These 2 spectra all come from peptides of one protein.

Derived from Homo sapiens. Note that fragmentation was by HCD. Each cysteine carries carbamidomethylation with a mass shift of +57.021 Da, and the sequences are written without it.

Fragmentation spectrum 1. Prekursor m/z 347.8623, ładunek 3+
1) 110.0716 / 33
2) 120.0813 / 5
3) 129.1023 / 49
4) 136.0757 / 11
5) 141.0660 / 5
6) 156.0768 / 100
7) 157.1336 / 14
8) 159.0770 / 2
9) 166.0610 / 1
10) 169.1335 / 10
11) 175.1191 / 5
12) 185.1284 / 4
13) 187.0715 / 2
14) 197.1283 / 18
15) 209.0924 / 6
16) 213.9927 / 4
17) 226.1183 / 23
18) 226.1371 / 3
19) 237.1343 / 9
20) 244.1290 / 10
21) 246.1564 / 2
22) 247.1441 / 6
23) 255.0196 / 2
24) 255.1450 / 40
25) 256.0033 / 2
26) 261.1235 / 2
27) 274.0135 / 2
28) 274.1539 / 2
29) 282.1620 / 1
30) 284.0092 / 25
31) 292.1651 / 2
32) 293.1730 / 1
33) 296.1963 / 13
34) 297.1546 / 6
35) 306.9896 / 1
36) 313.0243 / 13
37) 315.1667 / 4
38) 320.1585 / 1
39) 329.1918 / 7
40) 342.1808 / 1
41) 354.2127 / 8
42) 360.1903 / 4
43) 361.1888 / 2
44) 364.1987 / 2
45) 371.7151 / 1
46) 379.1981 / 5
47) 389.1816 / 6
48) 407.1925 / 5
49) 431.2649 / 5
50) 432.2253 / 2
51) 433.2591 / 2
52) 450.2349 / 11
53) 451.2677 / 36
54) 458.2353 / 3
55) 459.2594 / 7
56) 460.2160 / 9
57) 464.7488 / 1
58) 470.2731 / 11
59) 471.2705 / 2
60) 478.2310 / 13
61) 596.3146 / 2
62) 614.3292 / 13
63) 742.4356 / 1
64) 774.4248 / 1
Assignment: LADKYPVVH (0.99)
Annotation: 110.0716: imm H | 136.0757: imm Y | 156.0768: y1 | 157.1336: a2 | 159.0770: int AD-CO | 169.1335: int PV-CO | 185.1284: b2 | 187.0715: int AD | 197.1283: int PV | 226.1371: y4^2+ | 237.1343: y2-H2O | 244.1290: int DK | 255.1450: y2 | 261.1235: int YP | 292.1651: int KY | 296.1963: int PVV | 315.1667: int ADK | 354.2127: y3 | 360.1903: int YPV | 371.7151: y6^2+ | 407.1925: int DKY | 433.2591: y4-H2O | 451.2677: y4 | 459.2594: int YPVV | 464.7488: y8^2+ | 478.2310: int ADKY | 614.3292: y5

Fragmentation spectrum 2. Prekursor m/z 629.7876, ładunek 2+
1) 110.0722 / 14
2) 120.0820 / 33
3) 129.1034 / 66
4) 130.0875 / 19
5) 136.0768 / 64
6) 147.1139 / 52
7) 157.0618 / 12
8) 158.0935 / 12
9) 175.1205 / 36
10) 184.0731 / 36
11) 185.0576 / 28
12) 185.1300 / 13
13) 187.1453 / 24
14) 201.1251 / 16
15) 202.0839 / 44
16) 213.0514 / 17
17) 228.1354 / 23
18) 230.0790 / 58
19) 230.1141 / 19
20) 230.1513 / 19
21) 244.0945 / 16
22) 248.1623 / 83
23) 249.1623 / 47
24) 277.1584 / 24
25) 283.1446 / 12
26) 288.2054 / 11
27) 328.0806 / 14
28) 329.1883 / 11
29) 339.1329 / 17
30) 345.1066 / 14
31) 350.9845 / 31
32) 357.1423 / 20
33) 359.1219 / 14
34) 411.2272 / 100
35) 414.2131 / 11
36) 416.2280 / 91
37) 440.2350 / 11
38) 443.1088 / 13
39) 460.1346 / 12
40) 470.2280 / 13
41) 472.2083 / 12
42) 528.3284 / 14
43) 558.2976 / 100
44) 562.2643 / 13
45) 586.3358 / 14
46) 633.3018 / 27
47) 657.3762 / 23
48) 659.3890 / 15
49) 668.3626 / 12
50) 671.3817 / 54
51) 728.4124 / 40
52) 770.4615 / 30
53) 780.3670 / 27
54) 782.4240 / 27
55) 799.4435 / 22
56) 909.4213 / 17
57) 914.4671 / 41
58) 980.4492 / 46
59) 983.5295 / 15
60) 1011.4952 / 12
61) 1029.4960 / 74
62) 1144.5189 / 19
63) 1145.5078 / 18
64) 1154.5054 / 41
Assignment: NDDDQLFYTK (0.99)
Annotation: 120.0820: imm F | 129.1034: y1-H2O | 130.0875: y1-NH3 | 136.0768: imm Y | 147.1139: y1 | 202.0839: a2 | 213.0514: b2-NH3 | 230.0790: b2 | 230.1513: y2-H2O | 244.0945: int DQ | 248.1623: y2 | 328.0806: b3-NH3 | 345.1066: b3 | 359.1219: int DDQ | 411.2272: y3 | 443.1088: b4-NH3 | 460.1346: b4 | 472.2083: int DDQL | 558.2976: y4 | 671.3817: y5 | 799.4435: y6 | 914.4671: y7 | 1011.4952: y8-H2O | 1029.4960: y8 | 1144.5189: y9

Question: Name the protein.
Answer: Procollagen-lysine,2-oxoglutarate 5-dioxygenase 2 (PLOD2, O00469).

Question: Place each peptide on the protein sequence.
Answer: LADKYPVVH (150-158), NDDDQLFYTK (188-197).

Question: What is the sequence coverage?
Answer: 3% (19 of 737 residues).